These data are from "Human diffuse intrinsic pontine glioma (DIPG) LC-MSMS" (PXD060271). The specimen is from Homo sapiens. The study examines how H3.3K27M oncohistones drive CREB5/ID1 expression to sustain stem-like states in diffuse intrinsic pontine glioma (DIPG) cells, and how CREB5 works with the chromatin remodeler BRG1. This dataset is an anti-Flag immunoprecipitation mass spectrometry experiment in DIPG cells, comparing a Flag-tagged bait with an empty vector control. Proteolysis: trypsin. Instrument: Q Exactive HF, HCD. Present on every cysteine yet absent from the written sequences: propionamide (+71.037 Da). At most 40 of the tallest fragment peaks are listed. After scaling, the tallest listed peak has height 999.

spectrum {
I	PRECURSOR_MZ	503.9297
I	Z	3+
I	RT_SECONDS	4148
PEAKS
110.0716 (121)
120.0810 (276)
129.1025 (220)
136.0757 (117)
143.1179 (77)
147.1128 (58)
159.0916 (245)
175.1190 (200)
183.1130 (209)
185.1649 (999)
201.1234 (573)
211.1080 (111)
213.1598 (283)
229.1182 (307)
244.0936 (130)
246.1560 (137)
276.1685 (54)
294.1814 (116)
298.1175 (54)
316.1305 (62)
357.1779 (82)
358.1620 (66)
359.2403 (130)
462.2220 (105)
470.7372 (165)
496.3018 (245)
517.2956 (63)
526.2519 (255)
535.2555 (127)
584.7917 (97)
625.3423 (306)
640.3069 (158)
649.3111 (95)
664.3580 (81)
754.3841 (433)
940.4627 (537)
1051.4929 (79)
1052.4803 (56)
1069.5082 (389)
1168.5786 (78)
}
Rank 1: LVEVEWEEHLAR
How sure: 99%
Calculated monoisotopic mass: 1508.7623 Da; Bond coverage: 10 of 11; Protein's organism: Homo sapiens
Ions assigned: imm. H (110.0716), imm. W (159.0916), y1+ (175.1190), a2+ (185.1649), int. VE-CO (201.1234), int. VE-H2O (211.1080), b2+ (213.1598), int. VE (229.1182), y2+ (246.1560), int. EW-H2O (298.1175), int. EW (316.1305), int. EVE (358.1620), y3+ (359.2403), y7-NH3++ (462.2220), y7++ (470.7372), y4+ (496.3018), y8-H2O++ (526.2519), y8++ (535.2555), y9++ (584.7917), y5+ (625.3423), y10-H2O++ (640.3069), y10++ (649.3111), y6+ (754.3841), y7+ (940.4627), y8-H2O+ (1051.4929), y8-NH3+ (1052.4803), y8+ (1069.5082), y9+ (1168.5786)